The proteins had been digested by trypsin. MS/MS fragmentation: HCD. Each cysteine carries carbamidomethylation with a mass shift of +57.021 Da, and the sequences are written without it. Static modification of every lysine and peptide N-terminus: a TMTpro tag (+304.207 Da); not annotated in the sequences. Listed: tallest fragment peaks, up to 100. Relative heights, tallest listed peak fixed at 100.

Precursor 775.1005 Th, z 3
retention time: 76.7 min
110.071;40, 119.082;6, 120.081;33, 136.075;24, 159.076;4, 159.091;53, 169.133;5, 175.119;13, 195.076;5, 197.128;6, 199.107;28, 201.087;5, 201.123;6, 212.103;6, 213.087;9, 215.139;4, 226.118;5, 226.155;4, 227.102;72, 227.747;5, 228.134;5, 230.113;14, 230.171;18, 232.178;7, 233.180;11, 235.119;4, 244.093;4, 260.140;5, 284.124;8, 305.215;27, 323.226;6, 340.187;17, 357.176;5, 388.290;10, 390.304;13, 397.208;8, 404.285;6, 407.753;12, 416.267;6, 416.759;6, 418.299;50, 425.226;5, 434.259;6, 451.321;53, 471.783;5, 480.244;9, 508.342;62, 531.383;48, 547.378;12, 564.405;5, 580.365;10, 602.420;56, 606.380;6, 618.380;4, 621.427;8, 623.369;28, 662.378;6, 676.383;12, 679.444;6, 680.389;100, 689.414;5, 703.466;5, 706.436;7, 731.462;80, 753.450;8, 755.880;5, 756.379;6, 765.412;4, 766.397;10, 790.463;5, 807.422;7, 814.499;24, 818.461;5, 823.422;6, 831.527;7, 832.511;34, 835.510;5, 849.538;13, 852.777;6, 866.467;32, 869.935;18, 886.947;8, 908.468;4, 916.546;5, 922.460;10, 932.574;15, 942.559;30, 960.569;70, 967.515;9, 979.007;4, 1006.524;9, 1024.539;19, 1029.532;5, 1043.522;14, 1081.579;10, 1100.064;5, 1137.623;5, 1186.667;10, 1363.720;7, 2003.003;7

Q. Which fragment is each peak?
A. y1+ +K 451.321 | y2+ +G 508.342 | y3+ +D 623.369 | y4+ +G 680.389 | y5+ +W 866.467 | y6+ +T 967.515 | y7+ +G 1024.539 | y8+ +L 1137.623 | y10+ +PE 1363.720 | b1+ +I 418.299 | b2+ +L 531.383 | b3+ +A 602.420 | b4+ +E 731.462 | b5+ +T 832.511 | b6+ +Q 960.569 | b8+ +PE 1186.667 | y4-H2O+ 662.378 | y5-NH3++ 425.226 | y7-H2O+ 1006.524 | b5-H2O+ 814.499 | b6-H2O+ 942.559 | a1+ 390.304 | a4+ 703.466 | a6+ 932.574 | int GT 159.076 | int PE-CO 199.107 | int AE 201.087 | int TQ-H2O 212.103 | int QP 226.118 | int PE 227.102 | int TQ 230.113 | int PEL 340.187 | int PELG 397.208 | imm. W 159.091 | tag ion 305.215

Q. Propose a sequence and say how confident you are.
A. ILAETQPELGTWGDGK
Confidence in the match: firm, 99%

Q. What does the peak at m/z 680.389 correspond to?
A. The signal at m/z 680.389 corresponds to y4+, namely the last 4 residues (GDGK), charge 1+.

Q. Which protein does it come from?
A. Syntaxin-18 (STX18, Q9P2W9), residues 207 to 222.